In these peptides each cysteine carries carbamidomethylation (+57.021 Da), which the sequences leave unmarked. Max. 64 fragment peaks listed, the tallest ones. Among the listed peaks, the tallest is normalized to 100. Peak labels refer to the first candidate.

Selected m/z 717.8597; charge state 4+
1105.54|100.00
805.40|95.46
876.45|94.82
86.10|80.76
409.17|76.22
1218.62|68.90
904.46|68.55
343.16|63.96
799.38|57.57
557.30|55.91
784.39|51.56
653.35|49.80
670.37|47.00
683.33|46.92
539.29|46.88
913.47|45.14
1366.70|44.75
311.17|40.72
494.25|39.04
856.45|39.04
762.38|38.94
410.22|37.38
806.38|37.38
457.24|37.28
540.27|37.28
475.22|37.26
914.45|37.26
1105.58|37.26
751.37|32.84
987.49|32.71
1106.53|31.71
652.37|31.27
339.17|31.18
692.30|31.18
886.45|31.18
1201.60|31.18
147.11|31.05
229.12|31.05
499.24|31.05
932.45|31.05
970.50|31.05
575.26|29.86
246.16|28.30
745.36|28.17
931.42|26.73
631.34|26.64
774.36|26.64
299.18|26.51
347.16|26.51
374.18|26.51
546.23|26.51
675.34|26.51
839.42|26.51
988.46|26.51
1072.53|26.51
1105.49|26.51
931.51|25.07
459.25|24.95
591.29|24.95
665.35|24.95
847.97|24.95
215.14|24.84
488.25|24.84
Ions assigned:
147.11 y1 +K
805.40 y6
876.45 y7 +A
1105.54 y9 +TQ
1218.62 y10 +L
762.38 y13 2+ +GTF
913.47 y16 2+ +NTS
229.12 b2 +LD
343.16 b3 +N
557.30 b5 +LT
670.37 b6 +L
987.49 y8-NH3
494.25 y8-NH3 2+
1201.60 y10-NH3
904.46 y16-H2O 2+
539.29 b5-H2O
540.27 b5-NH3
652.37 b6-H2O
653.35 b6-NH3
784.39 b7-NH3
215.14 internal-LT
347.16 internal-TSGT
475.22 internal-TLME
86.10 imm. L/I
What it could be:
1. LDNLTLMEINTSGTFLTQALNHMYK | 90%
Elemental formula: C126H202N32O40S2
Calculated mass: 2867.4198 Da
Explained intensity: 49%
Bond coverage: 11 of 24
Source protein: DNA replication complex GINS protein PSF2 (GINS2, Q9Y248)
Order taken from the database: L1-D2, L4-T5, M7-I9, N10-S12, G13-F15, T17-Q18, L20-Y24

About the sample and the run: Source species: Homo sapiens. Digestion: trypsin. Analysis was carried out on TripleTOF 5600.